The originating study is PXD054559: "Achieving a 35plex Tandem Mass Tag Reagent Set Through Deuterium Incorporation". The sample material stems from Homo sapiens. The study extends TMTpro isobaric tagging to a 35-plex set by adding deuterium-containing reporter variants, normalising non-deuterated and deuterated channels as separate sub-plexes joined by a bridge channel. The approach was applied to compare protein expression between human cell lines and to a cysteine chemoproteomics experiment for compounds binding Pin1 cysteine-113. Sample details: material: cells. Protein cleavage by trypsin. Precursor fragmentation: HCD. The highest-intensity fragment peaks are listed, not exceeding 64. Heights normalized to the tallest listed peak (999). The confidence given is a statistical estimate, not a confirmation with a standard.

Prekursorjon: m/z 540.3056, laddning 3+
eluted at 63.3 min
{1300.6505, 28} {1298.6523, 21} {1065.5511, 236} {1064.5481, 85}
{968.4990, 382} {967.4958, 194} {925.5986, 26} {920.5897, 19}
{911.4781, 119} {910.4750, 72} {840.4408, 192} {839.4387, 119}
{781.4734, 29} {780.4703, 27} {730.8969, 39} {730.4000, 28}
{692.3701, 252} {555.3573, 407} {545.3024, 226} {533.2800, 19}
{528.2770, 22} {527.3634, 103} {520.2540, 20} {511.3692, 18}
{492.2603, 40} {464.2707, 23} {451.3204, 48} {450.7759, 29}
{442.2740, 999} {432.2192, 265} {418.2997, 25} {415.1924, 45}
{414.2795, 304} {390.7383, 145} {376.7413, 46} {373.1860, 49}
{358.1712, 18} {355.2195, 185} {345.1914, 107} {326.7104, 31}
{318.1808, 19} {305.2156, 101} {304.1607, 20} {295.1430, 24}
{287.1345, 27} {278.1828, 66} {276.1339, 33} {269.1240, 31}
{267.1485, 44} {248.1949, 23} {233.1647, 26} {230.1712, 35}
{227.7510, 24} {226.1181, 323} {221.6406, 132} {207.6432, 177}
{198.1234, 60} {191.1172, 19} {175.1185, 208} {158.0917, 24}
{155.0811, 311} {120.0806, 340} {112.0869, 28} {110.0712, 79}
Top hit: [TMTpro]-HLPGAFFLGAER (confidence 0.99)
PTMs: a TMTpro tag on the N-terminus
Mass error: -0.1 ppm
Share of listed intensity explained: 74%
Bond coverage: 10 of 11
Source protein: Zinc finger CCHC domain-containing protein 3 (ZCCHC3, Q9NUD5)
Measured neutral mass: 1617.895 Da
Stretches of unproven order: G9-A10
Identified fragments:
mz,ion
110.07,imm H
112.09,imm R-17
120.08,imm F
155.08,internal PG
158.09,y1-17
175.12,y1
221.64,b1(2+)
226.12,internal PGA
267.15,internal FF-28
276.13,internal GAF
278.18,b2(2+)
287.13,y2-17
295.14,internal FF
304.16,y2
305.22,tag ion
318.18,internal FLG
326.71,b3(2+)
355.22,b4(2+)
358.17,y3-17
373.19,internal PGAF
390.74,b5(2+)
414.28,a1
415.19,y4-17
432.22,y4
442.27,b1
464.27,b6(2+)
520.25,internal PGAFF
527.36,a2
528.28,y5-17
545.30,y5
555.36,b2
692.37,y6
780.47,b5
839.44,y7
910.48,y8
967.50,y9
1064.55,y10